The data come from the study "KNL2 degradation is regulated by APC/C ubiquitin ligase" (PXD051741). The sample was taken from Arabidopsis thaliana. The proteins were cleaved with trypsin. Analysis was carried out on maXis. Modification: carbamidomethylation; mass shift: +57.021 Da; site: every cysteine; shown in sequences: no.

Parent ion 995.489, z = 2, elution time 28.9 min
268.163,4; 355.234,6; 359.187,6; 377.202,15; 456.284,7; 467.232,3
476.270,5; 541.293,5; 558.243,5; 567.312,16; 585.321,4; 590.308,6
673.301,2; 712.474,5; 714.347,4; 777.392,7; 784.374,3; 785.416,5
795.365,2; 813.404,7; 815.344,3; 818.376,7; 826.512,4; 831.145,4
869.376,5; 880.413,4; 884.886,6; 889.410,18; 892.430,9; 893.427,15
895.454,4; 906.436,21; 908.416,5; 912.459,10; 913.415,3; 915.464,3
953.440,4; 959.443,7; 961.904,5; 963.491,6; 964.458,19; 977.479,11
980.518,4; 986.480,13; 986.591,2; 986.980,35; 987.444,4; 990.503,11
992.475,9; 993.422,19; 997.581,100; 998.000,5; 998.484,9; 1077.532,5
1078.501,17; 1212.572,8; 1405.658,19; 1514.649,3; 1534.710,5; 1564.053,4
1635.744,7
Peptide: LVAATENNVNAN(deam)STNVETK
P(correct): 80%
Not ruled out: LVAATENNVNANSTN(deam)VETK - 10%
Organism: Arabidopsis thaliana | Observed mass: 1988.963 Da
Peak identities for the first candidate: 355.234 b(4), 359.187 y(3)-H2O, 377.202 y(3), 456.284 b(5), 476.270 y(4), 567.312 b(6)-H2O, 585.321 b(6), 590.308 y(5), 785.416 a(8), 813.404 b(8), 818.376 y(15)^2, 880.413 y(17)-H2O^2, 889.410 y(17)^2, 893.427 y(8), 895.454 b(9)-NH3, 964.458 y(9), 986.480 precursor-H2O^2, 986.980 precursor-NH3^2, 1078.501 y(10), 1212.572 b(12), 1405.658 y(13), 1534.710 y(14), 1635.744 y(15)